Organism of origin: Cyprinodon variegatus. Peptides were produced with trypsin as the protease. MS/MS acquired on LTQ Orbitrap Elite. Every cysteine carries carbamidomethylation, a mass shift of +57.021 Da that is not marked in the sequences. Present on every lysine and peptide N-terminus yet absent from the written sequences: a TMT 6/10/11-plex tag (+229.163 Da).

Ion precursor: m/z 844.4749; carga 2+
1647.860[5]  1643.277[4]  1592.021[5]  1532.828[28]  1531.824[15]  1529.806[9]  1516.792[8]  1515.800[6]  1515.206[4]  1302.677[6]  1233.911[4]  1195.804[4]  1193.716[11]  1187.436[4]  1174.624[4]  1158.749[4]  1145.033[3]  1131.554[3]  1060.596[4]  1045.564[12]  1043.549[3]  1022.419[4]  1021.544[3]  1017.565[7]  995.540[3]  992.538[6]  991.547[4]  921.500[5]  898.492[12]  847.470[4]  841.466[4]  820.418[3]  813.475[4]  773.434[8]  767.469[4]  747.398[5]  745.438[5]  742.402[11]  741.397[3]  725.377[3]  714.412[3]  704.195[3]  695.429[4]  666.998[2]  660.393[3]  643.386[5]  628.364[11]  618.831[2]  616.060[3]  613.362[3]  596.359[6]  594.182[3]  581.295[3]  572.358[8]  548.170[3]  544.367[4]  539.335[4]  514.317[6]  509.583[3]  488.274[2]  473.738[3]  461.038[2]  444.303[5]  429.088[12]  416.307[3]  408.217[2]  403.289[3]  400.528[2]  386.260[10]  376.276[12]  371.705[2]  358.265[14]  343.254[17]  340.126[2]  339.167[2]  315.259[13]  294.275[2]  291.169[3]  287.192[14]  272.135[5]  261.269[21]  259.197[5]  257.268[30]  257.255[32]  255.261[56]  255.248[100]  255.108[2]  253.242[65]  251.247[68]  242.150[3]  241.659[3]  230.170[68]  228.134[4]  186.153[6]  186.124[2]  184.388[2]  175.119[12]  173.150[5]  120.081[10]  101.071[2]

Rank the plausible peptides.
GVQNNVGFIQLNR
Confidence in the match: almost certain

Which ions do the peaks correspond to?
101.071 [immonium Q], 120.081 [immonium F], 175.119 [y1], 230.170 [tag ion], 259.197 [a1], 272.135 [y2-NH3], 287.192 [b1], 358.265 [a2], 386.260 [b2], 514.317 [b3], 628.364 [b4], 643.386 [y5], 714.412 [a5], 725.377 [b5-NH3], 742.402 [b5], 773.434 [y6-NH3], 813.475 [a6], 841.466 [b6], 847.470 [y7], 898.492 [b7], 1017.565 [a8], 1043.549 [y9-NH3], 1045.564 [b8], 1060.596 [y9], 1174.624 [y10], 1302.677 [y11]

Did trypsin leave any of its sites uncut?
Zero missed sites.

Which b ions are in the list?
b1, b2, b3, b4, b5, b6, b7 and b8.

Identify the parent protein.
Enoyl-CoA hydratase, mitochondrial (A0A3Q2FGB0), residues 43 to 55.

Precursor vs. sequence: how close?
Calc. m/z 844.4757, error -0.9 ppm.